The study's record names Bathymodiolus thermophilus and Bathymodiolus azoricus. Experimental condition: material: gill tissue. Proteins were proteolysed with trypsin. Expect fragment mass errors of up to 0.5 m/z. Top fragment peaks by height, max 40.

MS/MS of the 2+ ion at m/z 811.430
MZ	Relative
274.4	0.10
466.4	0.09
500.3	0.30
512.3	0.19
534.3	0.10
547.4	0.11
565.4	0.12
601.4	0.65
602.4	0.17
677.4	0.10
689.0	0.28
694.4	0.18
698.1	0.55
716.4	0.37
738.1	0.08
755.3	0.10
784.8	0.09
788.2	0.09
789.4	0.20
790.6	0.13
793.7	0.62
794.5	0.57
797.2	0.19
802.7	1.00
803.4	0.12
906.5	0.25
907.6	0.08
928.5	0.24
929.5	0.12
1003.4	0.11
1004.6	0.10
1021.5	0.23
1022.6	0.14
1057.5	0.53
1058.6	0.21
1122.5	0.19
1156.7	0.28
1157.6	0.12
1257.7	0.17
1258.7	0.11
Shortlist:
1. INHTVELVDTPEVR (99%)
PTMs: none; Formula: C70H116N20O24; Monoisotopic mass: 1620.8471 Da; Intensity explained: 74%; Residues whose order the peaks leave open: I1-N2, L7-V8, P11-R14
Ions assigned:
500.3,y4
601.4,y5 +T
716.4,y6 +D
928.5,y8 +LV
1057.5,y9 +E
1156.7,y10 +V
1257.7,y11 +T
698.1,y12^2+ +H
466.4,b4
565.4,b5 +V
694.4,b6 +E
906.5,b8 +LV
1021.5,b9 +D
1122.5,b10 +T
689.0,y12-18^2+
547.4,b5-18
677.4,b6-17
789.4,b7-18
802.7,precursor-18^2+
602.4,y5 M+1
790.6,b7-18 M+1
907.6,b8 M+1
929.5,y8 M+1
1022.6,b9 M+1
1058.6,y9 M+1
1157.6,y10 M+1
1258.7,y11 M+1